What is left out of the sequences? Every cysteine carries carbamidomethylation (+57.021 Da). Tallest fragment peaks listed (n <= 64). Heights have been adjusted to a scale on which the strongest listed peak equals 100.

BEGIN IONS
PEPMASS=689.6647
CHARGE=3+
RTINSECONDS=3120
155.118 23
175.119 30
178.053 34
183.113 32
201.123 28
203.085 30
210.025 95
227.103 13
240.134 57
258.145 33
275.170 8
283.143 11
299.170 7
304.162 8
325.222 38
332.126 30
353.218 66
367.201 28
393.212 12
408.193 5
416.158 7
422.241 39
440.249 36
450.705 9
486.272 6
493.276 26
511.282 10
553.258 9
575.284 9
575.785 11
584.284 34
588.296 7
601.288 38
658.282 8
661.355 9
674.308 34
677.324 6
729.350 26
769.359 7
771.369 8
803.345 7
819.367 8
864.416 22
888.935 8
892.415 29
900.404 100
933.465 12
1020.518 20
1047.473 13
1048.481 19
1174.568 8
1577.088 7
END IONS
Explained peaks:
mz,ion
175.119,y1
304.162,y2
450.705,y8++
486.272,b4
575.284,b9-H2O++
575.785,b9-NH3++
584.284,b9++
588.296,y10++
601.288,b5
674.308,y6
729.350,b6
769.359,b13++
803.345,y7
864.416,a7
892.415,b7
900.404,y8
1020.518,b8
1047.473,y9
First choice: RDITDQYKFPEGSPEER
Confidence: very strong
Alternative assignments: -
Calculated monoisotopic mass: 2065.9705 Da | Precursor mass error: +0.9 ppm | Intensity explained: 35% | Bond coverage: 11 of 16 | Precursor neutral mass: 2065.972 Da

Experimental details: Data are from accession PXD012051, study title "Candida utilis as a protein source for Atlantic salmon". Sample organism: Salmo salar. Protease for the digest: trypsin. The measurements were made on Q Exactive.